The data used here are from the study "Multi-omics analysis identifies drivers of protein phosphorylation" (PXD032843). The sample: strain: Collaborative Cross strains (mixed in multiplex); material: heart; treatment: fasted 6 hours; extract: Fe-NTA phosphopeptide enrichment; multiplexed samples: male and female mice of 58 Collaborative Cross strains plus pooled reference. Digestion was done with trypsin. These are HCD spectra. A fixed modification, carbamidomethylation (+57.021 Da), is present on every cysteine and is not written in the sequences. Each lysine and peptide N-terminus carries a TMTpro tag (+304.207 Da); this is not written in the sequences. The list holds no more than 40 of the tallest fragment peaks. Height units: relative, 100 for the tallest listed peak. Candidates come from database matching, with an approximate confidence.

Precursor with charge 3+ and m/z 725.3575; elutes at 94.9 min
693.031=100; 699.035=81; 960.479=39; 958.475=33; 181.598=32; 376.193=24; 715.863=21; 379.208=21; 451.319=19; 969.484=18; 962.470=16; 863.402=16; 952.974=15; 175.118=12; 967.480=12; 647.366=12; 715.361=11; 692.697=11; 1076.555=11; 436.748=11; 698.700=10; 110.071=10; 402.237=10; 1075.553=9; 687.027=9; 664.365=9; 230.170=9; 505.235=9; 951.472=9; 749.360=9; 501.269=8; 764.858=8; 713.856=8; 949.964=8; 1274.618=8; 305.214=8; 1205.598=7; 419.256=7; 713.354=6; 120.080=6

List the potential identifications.
NIDRS(ph)EIVNMLEGSGR
Confidence: almost certain

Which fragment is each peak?
- y1, 175.118
- whole tag, 305.214
- y4, 376.193
- b4 2+, 402.237
- b1, 419.256
- b5-H3PO4 2+, 436.748
- b6-H3PO4 2+, 501.269
- y5, 505.235
- b3, 647.366
- b9-H3PO4 2+, 664.365
- parent-H3PO4 3+, 692.697
- b9 2+, 713.354
- b9 2+ isotope, 713.856
- y13-H3PO4 2+, 715.361
- y7, 749.360
- y8, 863.402
- y9, 962.470
- y10, 1075.553
- y10 isotope, 1076.555

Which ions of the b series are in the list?
b1, b3, b4 and b9.